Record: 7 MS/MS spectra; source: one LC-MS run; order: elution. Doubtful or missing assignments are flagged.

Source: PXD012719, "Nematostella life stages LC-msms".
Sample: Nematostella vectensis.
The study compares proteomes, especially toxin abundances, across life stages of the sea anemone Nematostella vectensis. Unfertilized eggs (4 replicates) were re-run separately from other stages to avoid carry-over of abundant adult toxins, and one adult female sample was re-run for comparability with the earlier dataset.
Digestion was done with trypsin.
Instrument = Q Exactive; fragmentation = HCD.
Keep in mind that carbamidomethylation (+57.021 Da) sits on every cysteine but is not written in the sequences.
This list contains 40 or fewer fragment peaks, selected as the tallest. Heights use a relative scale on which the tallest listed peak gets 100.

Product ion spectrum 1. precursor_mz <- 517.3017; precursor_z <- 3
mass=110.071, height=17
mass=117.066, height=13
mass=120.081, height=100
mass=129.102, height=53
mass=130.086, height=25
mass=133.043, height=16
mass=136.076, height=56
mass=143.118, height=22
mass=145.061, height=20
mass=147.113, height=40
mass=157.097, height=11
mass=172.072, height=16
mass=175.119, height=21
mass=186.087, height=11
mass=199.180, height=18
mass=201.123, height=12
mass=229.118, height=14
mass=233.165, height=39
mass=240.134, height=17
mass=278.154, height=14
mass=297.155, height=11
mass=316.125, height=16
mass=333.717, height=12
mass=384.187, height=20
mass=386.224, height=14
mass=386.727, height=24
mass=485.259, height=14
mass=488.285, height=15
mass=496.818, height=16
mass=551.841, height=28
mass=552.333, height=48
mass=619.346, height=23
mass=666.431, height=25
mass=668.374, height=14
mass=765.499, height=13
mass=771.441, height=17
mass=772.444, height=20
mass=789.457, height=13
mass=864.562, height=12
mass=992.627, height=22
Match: SGNGIQGAVVHVLGIK isolated at M+1
Estimated probability: 90%
Close rivals: none
Source protein: Peptidase M14 domain-containing protein (NEMVEDRAFT_v1g50259, A7S4K6)
Fragment ions:
110.07 Imm-H
117.07 a2
129.10 y1-H2O
130.09 y1-NH3
145.06 b2
147.11 y1
316.13 b4
333.72 y6^2
496.82 y10^2
552.33 y11-NH3^2
666.43 y6
765.50 y7
864.56 y8
992.63 y10

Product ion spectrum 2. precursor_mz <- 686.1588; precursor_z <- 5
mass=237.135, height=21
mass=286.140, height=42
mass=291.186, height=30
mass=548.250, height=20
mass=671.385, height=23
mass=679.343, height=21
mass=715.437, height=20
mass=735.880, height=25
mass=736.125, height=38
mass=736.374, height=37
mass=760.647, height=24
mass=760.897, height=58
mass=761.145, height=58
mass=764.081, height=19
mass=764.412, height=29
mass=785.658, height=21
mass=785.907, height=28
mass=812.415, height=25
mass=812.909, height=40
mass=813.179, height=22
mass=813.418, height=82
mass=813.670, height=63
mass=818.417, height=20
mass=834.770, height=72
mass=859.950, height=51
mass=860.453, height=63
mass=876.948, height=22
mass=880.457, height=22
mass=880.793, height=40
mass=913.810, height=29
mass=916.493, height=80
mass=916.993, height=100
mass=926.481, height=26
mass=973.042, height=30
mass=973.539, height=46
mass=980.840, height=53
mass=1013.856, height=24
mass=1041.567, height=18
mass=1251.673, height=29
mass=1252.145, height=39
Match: GVEVVSDVHPDHAHILSYQALEFLADLHRR isolated at M+3
Estimated probability: 90%
Close rivals: none
Source protein: Malate synthase (NEMVEDRAFT_v1g160432, A7RM90)
Fragment ions:
286.14 b3
291.19 y4^2
764.08 y19^3
764.41 y19^3 isotope
834.77 y21^3
859.95 y14^2
860.45 y14^2 isotope
880.46 y22^3
880.79 y22^3 isotope
916.49 y15^2
916.99 y15^2 isotope
973.04 y16^2
973.54 y16^2 isotope
980.84 y25^3
1013.86 y26^3
1041.57 y17^2

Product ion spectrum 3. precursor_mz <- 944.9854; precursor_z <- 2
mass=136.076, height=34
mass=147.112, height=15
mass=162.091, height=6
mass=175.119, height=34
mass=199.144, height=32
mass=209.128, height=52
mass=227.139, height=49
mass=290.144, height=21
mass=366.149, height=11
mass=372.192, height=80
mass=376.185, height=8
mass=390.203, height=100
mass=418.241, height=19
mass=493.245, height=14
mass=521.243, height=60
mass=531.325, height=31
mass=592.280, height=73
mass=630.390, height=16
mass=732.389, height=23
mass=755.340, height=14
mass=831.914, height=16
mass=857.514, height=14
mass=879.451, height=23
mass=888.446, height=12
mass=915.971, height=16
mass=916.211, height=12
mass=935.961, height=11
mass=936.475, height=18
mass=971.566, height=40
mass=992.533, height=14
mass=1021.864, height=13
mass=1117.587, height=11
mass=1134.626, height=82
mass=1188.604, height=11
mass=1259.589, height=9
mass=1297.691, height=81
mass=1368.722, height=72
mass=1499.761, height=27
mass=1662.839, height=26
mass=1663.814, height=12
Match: (+26)-LSYMAYYNNLVLKDR
Estimated probability: 85%
Close rivals: another sequence or form (15%)
Source protein: Vitellogenin (NEMVEDRAFT_v1g205229, A7S177)
Fragment ions:
136.08 Imm-Y
175.12 y1
199.14 a2
209.13 b2-H2O
227.14 b2
290.14 y2
366.15 internal YMA
372.19 b3-H2O
390.20 b3
418.24 y3
493.25 a4
521.24 b4
531.33 y4
592.28 b5
630.39 y5
755.34 b6
831.91 y13^2
857.51 y7
936.48 parent-NH3^2
971.57 y8
1117.59 y9-NH3
1134.63 y9
1259.59 b10
1297.69 y10
1368.72 y11
1499.76 y12
1662.84 y13

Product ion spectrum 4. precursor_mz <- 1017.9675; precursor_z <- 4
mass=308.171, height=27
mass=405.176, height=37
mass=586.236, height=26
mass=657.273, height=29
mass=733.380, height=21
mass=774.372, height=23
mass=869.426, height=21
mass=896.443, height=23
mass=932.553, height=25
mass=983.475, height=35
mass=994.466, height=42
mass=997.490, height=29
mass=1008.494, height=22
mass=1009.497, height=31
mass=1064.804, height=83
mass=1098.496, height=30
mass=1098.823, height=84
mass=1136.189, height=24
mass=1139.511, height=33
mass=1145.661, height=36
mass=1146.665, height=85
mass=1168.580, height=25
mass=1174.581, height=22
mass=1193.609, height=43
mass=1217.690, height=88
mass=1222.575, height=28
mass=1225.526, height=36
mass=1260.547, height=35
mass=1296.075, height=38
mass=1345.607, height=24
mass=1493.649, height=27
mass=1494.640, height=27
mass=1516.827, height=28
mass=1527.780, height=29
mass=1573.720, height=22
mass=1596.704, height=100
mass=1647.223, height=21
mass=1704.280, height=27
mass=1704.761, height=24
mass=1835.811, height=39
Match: FQETGVITPEEFVAAGDHLVHHCPTWQWSMGEESR isolated at M+1
Estimated probability: 60%
Close rivals: another sequence or form (40%)
Fragment ions:
405.18 b3
1064.80 y27^3
1098.50 y28^3
1098.82 y28^3 isotope
1136.19 y29^3
1260.55 y21^2
1296.08 y22^2
1345.61 y23^2
1493.65 y12
1494.64 y12 isotope
1596.70 y27^2
1647.22 y28^2

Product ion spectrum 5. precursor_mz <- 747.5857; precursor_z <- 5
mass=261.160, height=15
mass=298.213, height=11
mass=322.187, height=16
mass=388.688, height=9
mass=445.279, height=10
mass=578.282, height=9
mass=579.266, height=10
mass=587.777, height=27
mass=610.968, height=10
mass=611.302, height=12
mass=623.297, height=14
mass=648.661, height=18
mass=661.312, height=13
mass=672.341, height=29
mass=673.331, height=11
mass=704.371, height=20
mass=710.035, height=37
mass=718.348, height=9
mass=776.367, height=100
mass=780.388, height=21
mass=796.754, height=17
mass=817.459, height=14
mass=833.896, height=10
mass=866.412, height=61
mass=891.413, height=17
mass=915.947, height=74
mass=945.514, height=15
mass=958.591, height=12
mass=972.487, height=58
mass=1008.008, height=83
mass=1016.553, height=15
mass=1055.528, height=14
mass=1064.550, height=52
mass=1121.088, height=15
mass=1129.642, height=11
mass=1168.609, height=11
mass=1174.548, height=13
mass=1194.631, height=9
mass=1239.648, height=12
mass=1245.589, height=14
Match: AVENFQGDKNAAVFILAIVGDRPTWKDPNNEFR isolated at M+2
Estimated probability: 90%
Close rivals: none
Source protein: Thioredoxin domain-containing protein 17 (NEMVEDRAFT_v1g165587, A7S2D0)
Fragment ions:
261.16 internal FI
298.21 internal ILA
322.19 y2
388.69 y6^2
445.28 internal FILA
579.27 b11-NH3^2
587.78 b11^2
610.97 y15^3
611.30 y15^3 isotope
623.30 b12^2
648.66 y16^3
672.34 y17^3
710.04 y18^3
776.37 y6
780.39 y12^2
796.75 y20^3
866.41 y14^2
915.95 y15^2
972.49 y16^2
1008.01 y17^2
1064.55 y18^2
1121.09 y19^2
1174.55 b11
1194.63 y20^2
1245.59 b12

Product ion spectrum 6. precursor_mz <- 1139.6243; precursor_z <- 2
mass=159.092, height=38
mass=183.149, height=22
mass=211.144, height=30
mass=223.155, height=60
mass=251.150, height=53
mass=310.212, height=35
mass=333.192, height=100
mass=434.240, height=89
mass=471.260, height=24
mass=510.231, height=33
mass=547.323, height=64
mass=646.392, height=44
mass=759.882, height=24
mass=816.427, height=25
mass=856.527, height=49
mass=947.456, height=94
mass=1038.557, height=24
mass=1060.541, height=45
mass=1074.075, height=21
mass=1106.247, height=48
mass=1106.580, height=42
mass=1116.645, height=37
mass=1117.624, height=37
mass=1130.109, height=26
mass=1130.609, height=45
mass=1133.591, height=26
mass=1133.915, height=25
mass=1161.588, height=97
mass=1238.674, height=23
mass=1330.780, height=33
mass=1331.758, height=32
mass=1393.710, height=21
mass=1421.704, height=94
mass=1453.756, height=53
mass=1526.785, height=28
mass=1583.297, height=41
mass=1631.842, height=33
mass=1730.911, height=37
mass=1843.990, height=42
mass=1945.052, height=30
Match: VREFSVNDITPYPIVLTWK isolated at M+1
Estimated probability: 99%
Close rivals: none
Source protein: Uncharacterized protein (NEMVEDRAFT_v1g233881, A7RFJ9)
Fragment ions:
159.09 Imm-W
183.15 internal PI-CO
211.14 internal PI
310.21 internal PIV
333.19 y2
434.24 y3
471.26 internal PYPI
547.32 y4
646.39 y5
759.88 b13^2
816.43 b14^2
856.53 y7
947.46 b8
1060.54 b9
1116.65 y9
1130.11 parent-H2O^2
1130.61 parent-NH3^2
1133.59 a10
1161.59 b10
1330.78 y11
1393.71 a12
1421.70 b12
1631.84 b14
1730.91 b15
1843.99 b16
1945.05 b17

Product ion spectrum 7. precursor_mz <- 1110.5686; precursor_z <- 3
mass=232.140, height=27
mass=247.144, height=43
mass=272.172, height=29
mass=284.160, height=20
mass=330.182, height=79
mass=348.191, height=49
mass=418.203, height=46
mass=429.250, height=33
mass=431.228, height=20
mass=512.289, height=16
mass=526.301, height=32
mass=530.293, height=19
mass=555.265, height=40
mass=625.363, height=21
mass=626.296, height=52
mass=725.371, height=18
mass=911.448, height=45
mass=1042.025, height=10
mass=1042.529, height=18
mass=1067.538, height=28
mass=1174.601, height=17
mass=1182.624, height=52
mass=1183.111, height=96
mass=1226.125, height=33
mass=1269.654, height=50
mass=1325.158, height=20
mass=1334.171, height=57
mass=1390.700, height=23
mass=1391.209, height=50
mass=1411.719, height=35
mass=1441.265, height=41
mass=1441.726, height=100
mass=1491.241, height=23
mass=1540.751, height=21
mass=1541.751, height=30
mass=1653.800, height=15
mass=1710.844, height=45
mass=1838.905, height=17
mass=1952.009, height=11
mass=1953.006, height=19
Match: FVTVTIESSPALMLQGLEGSSLGVWVAHGEGR isolated at M+2
Estimated probability: 99%
Close rivals: none
Source protein: Phosphoribosylformylglycinamidine synthase (NEMVEDRAFT_v1g79992, A7RFF5)
Fragment ions:
232.14 y2
247.14 b2
330.18 b3-H2O
348.19 b3
418.20 y4
429.25 b4-H2O
530.29 b5-H2O
555.27 y5
626.30 y6
725.37 y7
911.45 y8
1042.03 y20^2
1042.53 y20^2 isotope
1067.54 y10
1182.62 y23^2
1226.13 y24^2
1269.65 y25^2
1325.16 y26-H2O^2
1334.17 y26^2
1390.70 y27^2
1391.21 y27^2 isotope
1411.72 y14
1540.75 y15
1541.75 y15 isotope
1710.84 y17
1838.91 y18
1952.01 y19
1953.01 y19 isotope